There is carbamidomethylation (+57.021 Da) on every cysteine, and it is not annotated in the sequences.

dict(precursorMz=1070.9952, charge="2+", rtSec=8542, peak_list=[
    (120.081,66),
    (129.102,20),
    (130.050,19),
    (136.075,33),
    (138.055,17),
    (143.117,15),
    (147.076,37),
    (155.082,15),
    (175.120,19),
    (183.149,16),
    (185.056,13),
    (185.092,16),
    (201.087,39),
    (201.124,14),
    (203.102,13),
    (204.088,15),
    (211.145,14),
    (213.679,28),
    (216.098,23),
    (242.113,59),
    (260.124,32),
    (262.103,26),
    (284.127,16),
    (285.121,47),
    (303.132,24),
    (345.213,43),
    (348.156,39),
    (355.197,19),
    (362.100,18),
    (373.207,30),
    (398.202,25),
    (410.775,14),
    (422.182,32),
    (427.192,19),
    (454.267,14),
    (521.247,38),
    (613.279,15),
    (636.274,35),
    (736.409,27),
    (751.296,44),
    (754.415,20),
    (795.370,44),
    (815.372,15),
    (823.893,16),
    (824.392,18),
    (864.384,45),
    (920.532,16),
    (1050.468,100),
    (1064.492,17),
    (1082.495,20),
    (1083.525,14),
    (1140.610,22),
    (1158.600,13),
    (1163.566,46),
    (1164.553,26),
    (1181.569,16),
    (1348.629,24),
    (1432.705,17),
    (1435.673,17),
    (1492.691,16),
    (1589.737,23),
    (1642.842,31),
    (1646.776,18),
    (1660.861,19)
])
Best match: EAFFGPGSGQIWLDDVSCR (prob. 99%)
PTMs: only the fixed ones | Chemical formula: C95H137N25O30S | Monoisotopic mass: 2139.9684 Da | Matched intensity: 47% | Backbone bonds with an ion: 15 of 18 | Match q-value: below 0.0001
Matched peaks:
1050.468  y8
120.081  Imm-F
242.113  internal PGS
1163.566  y9
864.384  y7
795.370  y14++
751.296  y6
201.087  b2
348.156  b3
521.247  y4
636.274  y5
422.182  y3
1348.629  y11
1589.737  y14
427.192  internal PGSGQ
175.120  y1
824.392  y15++ M+1
1646.776  y15
1435.673  y12
823.893  y15++
1492.691  y13
155.082  internal GP
815.372  y15-NH3++

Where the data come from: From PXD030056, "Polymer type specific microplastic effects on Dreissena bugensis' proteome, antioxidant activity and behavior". The sample is from Dreissena rostriformis bugensis. Quagga mussels (Dreissena bugensis) were exposed for nine days to microplastic particles of polyamide, polyethylene terephthalate, polystyrene or polylactic acid, or to ground mussel shell as a natural particle control. Behaviour, antioxidant enzyme activity and the digestive gland proteome were compared between exposure groups. Sample conditions: material: digestive gland. Proteins were proteolysed with trypsin. Mass spectrometer used: Q Exactive HF-X.